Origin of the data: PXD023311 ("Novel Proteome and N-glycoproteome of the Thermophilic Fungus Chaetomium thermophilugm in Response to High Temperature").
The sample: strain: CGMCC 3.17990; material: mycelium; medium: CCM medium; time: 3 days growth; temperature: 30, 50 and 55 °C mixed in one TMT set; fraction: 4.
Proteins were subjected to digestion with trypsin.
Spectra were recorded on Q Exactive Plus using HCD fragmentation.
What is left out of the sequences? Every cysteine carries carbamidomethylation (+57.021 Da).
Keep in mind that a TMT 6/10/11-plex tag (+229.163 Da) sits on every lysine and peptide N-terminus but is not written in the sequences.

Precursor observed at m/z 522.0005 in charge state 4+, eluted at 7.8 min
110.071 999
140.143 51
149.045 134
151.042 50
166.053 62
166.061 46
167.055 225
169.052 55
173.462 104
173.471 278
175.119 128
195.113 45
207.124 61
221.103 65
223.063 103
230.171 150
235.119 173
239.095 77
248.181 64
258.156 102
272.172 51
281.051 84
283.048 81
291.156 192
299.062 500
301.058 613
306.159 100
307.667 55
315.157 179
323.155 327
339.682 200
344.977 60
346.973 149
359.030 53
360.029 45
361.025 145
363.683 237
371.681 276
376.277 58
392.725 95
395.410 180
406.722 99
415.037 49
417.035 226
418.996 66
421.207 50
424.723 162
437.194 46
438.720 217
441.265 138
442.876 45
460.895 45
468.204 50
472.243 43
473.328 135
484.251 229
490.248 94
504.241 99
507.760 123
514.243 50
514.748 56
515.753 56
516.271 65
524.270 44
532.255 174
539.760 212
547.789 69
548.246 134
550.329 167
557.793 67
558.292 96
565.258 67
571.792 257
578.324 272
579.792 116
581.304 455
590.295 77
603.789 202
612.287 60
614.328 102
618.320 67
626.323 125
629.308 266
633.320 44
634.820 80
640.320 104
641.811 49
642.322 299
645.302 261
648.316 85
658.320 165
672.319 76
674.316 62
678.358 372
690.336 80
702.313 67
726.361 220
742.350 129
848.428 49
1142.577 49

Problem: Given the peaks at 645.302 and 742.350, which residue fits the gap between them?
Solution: Subtraction gives 97.048, which matches the residue mass of proline (P) (97.053).

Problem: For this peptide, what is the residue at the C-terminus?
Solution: The residue is arginine (R).

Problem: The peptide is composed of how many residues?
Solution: It has 15 residues.

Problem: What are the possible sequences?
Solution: M(ox)QHPHMAQHPPPEM(ox)R, probability 0.85; or other, probability 0.15

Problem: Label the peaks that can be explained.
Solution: 110.071 is imm(H); 175.119 is y1; 230.171 is cleaved tag; 258.156 is y2-CH4SO; 291.156 is y5-CH4SO++; 323.155 is y5++; 339.682 is y6-CH4SO++; 371.681 is y6++; 421.207 is int PPPE; 437.194 is int PHMA; 438.720 is b5++; 441.265 is b2-CH4SO; 468.204 is int HMAQ; 484.251 is y4-CH4SO; 504.241 is b6++; 539.760 is b7++; 548.246 is y4; 565.258 is int PHMAQ; 578.324 is b3-CH4SO; 581.304 is y5-CH4SO; 603.789 is b8++; 614.328 is a3; 642.322 is b3; 645.302 is y5; 672.319 is b9++; 678.358 is y6-CH4SO; 702.313 is int PHMAQH; 742.350 is y6; 1142.577 is b8-CH4SO

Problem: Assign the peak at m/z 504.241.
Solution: The peak at m/z 504.241 is the ion b6++, which here means the first 6 residues (MQHPHM), charge 2+.

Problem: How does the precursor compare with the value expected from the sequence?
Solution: The calculated m/z is 521.9999, so the error is +1.1 ppm.